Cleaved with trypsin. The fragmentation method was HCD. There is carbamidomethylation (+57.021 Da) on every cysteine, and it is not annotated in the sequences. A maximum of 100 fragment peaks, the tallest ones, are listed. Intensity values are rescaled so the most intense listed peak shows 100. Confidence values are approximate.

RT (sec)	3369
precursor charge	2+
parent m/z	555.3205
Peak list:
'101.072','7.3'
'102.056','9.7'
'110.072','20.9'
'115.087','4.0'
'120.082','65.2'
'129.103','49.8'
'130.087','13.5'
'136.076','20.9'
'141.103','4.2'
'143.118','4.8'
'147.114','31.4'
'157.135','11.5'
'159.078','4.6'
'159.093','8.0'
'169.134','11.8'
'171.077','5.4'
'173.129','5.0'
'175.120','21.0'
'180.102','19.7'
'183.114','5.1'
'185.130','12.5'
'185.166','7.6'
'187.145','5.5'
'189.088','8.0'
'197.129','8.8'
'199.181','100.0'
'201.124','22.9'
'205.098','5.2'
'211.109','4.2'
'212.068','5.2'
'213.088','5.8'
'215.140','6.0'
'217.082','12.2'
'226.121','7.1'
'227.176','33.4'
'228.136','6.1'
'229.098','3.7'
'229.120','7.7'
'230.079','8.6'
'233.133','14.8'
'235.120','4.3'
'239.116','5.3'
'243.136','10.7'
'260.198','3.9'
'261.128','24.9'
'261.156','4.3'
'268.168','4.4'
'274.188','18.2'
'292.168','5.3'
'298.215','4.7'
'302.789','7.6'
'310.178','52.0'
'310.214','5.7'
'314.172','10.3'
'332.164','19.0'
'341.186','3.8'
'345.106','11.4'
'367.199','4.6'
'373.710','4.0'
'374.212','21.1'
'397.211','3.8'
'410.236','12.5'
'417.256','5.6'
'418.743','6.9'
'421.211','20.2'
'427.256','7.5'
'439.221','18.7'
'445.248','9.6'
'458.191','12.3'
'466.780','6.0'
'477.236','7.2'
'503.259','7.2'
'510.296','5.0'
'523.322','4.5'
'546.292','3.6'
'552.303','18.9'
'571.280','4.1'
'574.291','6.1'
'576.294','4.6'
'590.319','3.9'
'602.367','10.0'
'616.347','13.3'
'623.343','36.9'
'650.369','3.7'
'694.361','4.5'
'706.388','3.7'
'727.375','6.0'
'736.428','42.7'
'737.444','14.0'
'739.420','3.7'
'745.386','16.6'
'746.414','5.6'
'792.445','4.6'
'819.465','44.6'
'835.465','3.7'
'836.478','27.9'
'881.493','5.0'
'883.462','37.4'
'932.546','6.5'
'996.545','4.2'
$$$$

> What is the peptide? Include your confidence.
1) LLM(ox)IAIEYK - very high, 99%

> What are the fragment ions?
y1 = 147.11, y2 = 310.18, y3 = 439.22, y4 = 552.30, y5 = 623.34, y6 = 736.43, y7 = 883.46, y8 = 996.55, b2 = 227.18, b3 = 374.21, y1-18 = 129.10, y1-17 = 130.09, y2-18 = 292.17, y3-18 = 421.21, y7-64 = 819.47, y8-64 = 932.55, b3-64 = 310.21, a2 = 199.18, p-64^2+ = 523.32, IAI internal = 298.22, AIE internal = 314.17, M(ox)IA internal = 332.16, IAIE internal = 427.26, LM(ox)IA internal = 445.25, AIEY internal = 477.24, imm E = 102.06, imm Y = 136.08

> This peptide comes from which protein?
Calcium-activated potassium channel subunit alpha-1 (Kcnma1, Q08460, Mus musculus), residues 628 to 636; it is shared, with other genes numbering 1.

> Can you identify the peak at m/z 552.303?
The peak at m/z 552.303 belongs to y4, i.e. the last 4 residues (IEYK), charge 1+.